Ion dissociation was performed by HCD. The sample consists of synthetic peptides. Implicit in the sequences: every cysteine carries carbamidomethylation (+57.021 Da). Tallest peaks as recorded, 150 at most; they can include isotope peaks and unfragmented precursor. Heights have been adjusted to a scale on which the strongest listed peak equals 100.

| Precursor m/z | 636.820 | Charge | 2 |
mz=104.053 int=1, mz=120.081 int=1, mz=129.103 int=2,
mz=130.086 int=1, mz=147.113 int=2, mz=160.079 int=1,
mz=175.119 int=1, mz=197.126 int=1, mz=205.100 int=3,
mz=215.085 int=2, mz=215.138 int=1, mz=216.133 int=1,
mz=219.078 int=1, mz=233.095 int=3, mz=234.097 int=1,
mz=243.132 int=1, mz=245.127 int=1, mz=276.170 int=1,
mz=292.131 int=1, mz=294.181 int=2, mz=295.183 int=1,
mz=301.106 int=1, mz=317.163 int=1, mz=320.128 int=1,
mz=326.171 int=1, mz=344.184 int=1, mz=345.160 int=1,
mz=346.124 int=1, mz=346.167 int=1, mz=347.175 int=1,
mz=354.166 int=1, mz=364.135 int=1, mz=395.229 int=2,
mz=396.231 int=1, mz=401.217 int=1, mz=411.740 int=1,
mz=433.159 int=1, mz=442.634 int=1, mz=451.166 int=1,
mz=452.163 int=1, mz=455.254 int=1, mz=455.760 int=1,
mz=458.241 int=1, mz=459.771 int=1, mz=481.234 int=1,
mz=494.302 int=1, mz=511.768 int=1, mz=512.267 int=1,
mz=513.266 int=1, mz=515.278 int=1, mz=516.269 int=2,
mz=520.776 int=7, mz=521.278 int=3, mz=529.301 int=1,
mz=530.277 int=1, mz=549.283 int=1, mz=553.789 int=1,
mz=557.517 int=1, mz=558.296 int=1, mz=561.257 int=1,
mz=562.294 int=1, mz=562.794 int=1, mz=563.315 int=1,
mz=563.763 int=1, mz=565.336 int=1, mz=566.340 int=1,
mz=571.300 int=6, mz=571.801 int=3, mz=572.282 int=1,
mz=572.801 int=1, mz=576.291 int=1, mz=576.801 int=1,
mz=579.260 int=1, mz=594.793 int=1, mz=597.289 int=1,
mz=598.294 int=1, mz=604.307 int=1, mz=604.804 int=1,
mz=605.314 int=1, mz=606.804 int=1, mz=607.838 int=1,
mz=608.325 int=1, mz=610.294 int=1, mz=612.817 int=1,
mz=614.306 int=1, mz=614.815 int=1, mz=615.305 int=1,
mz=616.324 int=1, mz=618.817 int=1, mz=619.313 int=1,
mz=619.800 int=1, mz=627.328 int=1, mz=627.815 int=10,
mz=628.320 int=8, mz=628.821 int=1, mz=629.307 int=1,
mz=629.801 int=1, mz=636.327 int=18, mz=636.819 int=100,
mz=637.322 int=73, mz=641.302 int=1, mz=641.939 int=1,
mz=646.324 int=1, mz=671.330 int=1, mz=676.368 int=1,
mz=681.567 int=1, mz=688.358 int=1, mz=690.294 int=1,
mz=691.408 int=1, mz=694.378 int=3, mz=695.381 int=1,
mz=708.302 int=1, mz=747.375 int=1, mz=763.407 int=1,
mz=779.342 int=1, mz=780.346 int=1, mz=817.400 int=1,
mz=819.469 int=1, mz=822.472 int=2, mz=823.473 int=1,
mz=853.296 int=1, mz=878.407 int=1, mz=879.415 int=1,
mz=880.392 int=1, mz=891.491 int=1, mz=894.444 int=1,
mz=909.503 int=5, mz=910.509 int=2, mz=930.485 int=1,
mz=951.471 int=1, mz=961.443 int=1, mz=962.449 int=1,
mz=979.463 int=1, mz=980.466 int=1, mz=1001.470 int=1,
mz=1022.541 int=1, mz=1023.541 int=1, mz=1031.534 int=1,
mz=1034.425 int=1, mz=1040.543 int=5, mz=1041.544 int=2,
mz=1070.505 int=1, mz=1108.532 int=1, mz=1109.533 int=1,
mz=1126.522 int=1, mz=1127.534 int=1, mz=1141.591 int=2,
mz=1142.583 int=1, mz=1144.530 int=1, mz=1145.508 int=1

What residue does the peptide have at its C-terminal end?
Lysine, i.e. K.

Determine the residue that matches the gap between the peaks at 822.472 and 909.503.
The spacing comes out at 87.031. That corresponds to serine (S), residue mass 87.032.

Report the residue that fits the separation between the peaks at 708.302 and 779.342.
Taking the difference yields 71.040, in agreement with alanine (A), residue mass 71.037.

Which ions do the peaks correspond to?
y1: 147.113
y2: 294.181
y3: 395.229
y4: 494.302
y5: 565.336
y6: 694.378
y7: 822.472
y7²⁺: 411.740
y8: 909.503
y8²⁺: 455.254
y9: 1040.543
y9²⁺: 520.776
y10: 1141.591
y10²⁺: 571.300
b2: 233.095
b3: 364.135
b4: 451.166
b5: 579.260
b6: 708.302
b7: 779.342
b8: 878.407
b9: 979.463
b10: 1126.522
b10²⁺: 563.763
y1-H2O: 129.103
y1-NH3: 130.086
y2-H2O: 276.170
y6-H2O: 676.368
y8-H2O: 891.491
y9-H2O: 1022.541
y9-H2O²⁺: 511.768
y10-H2O²⁺: 562.294
b2-H2O: 215.085
b3-H2O: 346.124
b4-H2O: 433.159
b5-H2O: 561.257
b6-H2O: 690.294
b9-H2O: 961.443
a2: 205.100
precursor-H2O²⁺: 627.815
precursor²⁺: 636.819
internal-SK: 216.133
internal-MS: 219.078
internal-TMS: 320.128
internal-MSK: 347.175
imm M: 104.053
imm F: 120.081
b2+i: 234.097
y2+i: 295.183
y3+i: 396.231
y8²⁺+i: 455.760
y9-H2O²⁺+i: 512.267
y9²⁺+i: 521.278
y10-H2O²⁺+i: 562.794
y5+i: 566.340
y10²⁺+i: 571.801
precursor-H2O²⁺+i: 628.320
precursor-H2O²⁺+2i: 628.821
precursor²⁺+i: 637.322
y6+i: 695.381
b7+i: 780.346
y7+i: 823.473
b8+i: 879.415
y8+i: 910.509
b9-H2O+i: 962.449
b9+i: 980.466
y9-H2O+i: 1023.541
y9+i: 1041.544
b10+i: 1127.534

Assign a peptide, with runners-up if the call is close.
1) MTMSKEAVTFK, firm

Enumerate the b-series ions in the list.
b2, b3, b4, b5, b6, b7, b8, b9 and b10.

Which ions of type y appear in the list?
y1, y2, y3, y4, y5, y6, y7, y8, y9 and y10.

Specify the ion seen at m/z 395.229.
Ion y3 is the peak at m/z 395.229: the last 3 residues (TFK), charge 1+.